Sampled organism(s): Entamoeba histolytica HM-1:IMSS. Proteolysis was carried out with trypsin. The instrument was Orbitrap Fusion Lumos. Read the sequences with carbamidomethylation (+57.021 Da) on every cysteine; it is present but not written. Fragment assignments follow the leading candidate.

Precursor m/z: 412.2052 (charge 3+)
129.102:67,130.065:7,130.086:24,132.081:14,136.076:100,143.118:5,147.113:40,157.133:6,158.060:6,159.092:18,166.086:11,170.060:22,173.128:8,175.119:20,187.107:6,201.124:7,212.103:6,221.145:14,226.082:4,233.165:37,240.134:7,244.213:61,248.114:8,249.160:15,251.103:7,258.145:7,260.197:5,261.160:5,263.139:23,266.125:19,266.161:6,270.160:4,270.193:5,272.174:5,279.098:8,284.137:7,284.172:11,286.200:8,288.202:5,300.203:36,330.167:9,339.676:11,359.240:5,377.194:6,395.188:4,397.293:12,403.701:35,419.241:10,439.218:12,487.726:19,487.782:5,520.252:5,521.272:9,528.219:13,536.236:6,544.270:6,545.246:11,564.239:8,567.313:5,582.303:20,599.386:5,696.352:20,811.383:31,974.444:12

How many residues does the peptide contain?
9 residues in total.

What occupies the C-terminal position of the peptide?
The residue is lysine (K).

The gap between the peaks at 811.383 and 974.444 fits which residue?
The observed gap, 163.061, agrees with the residue mass of tyrosine (Y), 163.063.

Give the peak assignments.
{"y1": 147.113, "y3": 439.218, "y4": 567.313, "y5": 696.352, "y6": 811.383, "y7": 974.444, "y7 2+": 487.726, "y8 2+": 544.270, "b2": 261.160, "y1-H2O": 129.102, "y1-NH3": 130.086, "y2-H2O": 258.145, "y5-H2O 2+": 339.676, "b8-NH3 2+": 536.236, "a2": 233.165, "imm. Y": 136.076}

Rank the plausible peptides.
FLYDEKYEK
Est. probability: 0.99

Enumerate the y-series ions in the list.
y1, y3, y4, y5, y6, y7 and y8.